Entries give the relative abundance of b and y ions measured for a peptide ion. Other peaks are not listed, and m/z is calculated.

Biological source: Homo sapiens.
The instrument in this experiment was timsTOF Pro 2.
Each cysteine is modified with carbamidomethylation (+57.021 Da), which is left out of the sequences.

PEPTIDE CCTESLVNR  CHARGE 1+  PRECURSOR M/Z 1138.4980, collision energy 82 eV
289.162 100 y2
422.116 37 b3
501.314 42 y4
551.159 40 b4
588.346 57 y5
638.191 58 b5
717.389 28 y6
751.275 51 b6
818.437 60 y7
850.343 23 b7
978.467 64 y8

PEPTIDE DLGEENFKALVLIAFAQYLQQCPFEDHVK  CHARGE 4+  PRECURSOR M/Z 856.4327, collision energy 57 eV
229.118 29 b2
286.140 18 b3
383.240 22 y3
415.182 31 b4
436.219 16 y7^2
498.267 19 y4
516.234 16 y8^2
544.225 28 b5
580.264 23 y9^2
608.814 19 b11^2
627.310 38 y5
644.293 10 y10^2
658.268 17 b6
721.898 18 b13^2
757.417 7 b14^2
774.378 12 y6
805.336 46 b7
866.469 11 b16^2
871.431 100 y7
933.431 18 b8
1004.468 73 b9
1031.462 49 y8
1047.509 16 y17^2
1117.552 83 b10
1159.520 21 y9
1216.621 29 b11
1287.579 16 y10
1329.705 5 b12
1398.707 12 b24^2
1400.663 22 y11
1513.826 16 b14
1563.726 18 y12
1691.785 2 y13
1762.822 7 y14
1980.927 5 y16

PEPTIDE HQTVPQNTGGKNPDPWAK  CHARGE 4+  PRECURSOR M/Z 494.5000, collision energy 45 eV
218.150 40 y2
266.125 88 b2
357.184 57 y6^2
367.172 100 b3
404.229 87 y3
466.241 84 b4
501.282 63 y4
616.309 67 y5
691.352 57 b6
713.362 86 y6

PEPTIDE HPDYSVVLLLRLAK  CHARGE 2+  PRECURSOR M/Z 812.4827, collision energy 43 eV
235.119 51 b2
331.234 21 y3
350.146 26 b3
487.335 22 y4
513.209 22 b4
600.241 18 b5
600.419 24 y5
699.310 22 b6
713.503 29 y6
798.378 10 b7
826.587 24 y7
911.462 20 b8
925.656 31 y8
1024.546 13 b9
1024.724 28 y9
1111.756 56 y10
1274.819 50 y11
1389.846 100 y12
1477.853 23 b13
1486.899 58 y13

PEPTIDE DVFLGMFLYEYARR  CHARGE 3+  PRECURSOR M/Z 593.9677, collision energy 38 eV
347.685 66 y5^2
362.171 34 b3
565.320 29 y4
624.813 6 y9^2
653.324 50 y10^2
694.363 33 y5
709.866 24 y11^2
783.400 100 y12^2
857.426 28 y6
970.510 37 y7
1117.579 30 y8
1248.619 34 y9
1305.641 38 y10

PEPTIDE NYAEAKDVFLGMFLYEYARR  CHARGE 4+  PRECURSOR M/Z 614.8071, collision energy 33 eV
278.114 41 b2
429.217 88 y6^2
653.324 75 y10^2
670.321 64 b12^2
677.325 32 b6
709.866 86 y11^2
783.400 60 y12^2
792.352 46 b7
857.426 46 y6
890.448 56 y14^2
891.421 54 b8
954.495 43 y15^2
970.510 15 y7
1038.489 18 b9
1054.535 100 y17^2
1418.725 34 y11

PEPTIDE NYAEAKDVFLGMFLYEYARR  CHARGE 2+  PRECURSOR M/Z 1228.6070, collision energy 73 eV
402.257 70 y3
478.193 100 b4
565.320 88 y4
792.352 65 b7
891.421 87 b8
970.510 27 y7
1038.489 58 b9
1117.579 31 y8
1151.573 93 b10
1248.619 30 y9
1305.641 43 y10
1418.725 48 y11
1565.793 78 y12
1664.862 70 y13
1762.851 45 b15
1779.889 71 y14

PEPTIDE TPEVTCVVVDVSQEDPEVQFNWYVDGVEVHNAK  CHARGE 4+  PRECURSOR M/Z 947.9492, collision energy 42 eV
469.252 25 y4
688.297 24 b6
697.363 27 y6
765.870 25 y13^2
787.365 26 b7
796.431 19 y7
839.405 27 y14^2
853.453 23 y8
886.434 16 b8
952.968 30 y16^2
968.480 24 y9
985.502 19 b9
1017.489 4 y17^2
1066.016 31 y18^2
1067.548 19 y10
1100.529 24 b10
1123.529 100 y19^2
1188.051 20 y20^2
1199.598 22 b11
1230.611 32 y11
1252.080 34 y21^2
1286.630 19 b12
1295.596 22 y22^2
1402.644 18 y24^2
1416.691 4 y12
1530.734 16 y13
1658.758 25 b15
1677.802 5 y14
1805.861 10 y15
1904.929 25 y16

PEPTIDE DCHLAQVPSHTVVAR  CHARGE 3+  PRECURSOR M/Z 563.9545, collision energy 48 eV
276.065 80 b2
413.124 46 b3
444.293 67 y4
526.208 43 b4
545.341 100 y5
597.245 28 b5
639.370 19 y12^2
673.320 29 b12^2
682.399 48 y6
725.304 93 b6
769.432 46 y7
824.372 14 b7
866.484 39 y8
965.553 28 y9
1164.648 16 y11

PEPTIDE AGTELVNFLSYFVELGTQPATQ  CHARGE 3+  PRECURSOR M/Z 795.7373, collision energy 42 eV
248.124 39 y2
359.156 20 b4
416.214 62 y4
472.240 100 b5
544.273 33 y5
571.309 27 b6
645.320 10 y6
702.342 25 y7
815.426 10 y8
832.420 11 b8
944.468 32 y9
945.504 11 b9
1032.536 32 b10
1043.537 12 y10
1195.599 33 b11
1342.668 37 b12
1441.736 14 b13
1553.785 30 y14
1570.779 31 b14
1683.863 42 b15
1740.884 13 b16

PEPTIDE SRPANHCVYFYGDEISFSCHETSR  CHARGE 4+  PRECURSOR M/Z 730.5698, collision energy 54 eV
244.140 36 b2
262.151 5 y2
332.170 61 b6^2
341.193 45 b3
363.199 46 y3
395.169 24 y6^2
412.185 100 b7^2
412.230 37 b4
461.719 34 b8^2
492.241 72 y4
526.273 93 b5
543.251 55 b9^2
612.277 23 y10^2
616.785 45 b10^2
629.300 24 y5
663.332 86 b6
784.341 35 b13^2
789.331 30 y6
823.363 21 b7
876.363 59 y7
905.404 28 b15^2
922.431 31 b8
1023.431 37 y8
1085.495 14 b9
1110.463 46 y9
1223.547 34 y10
1232.563 25 b10
1352.590 25 y11
1467.617 33 y12
1524.638 12 y13
1687.702 18 y14
1696.717 14 b14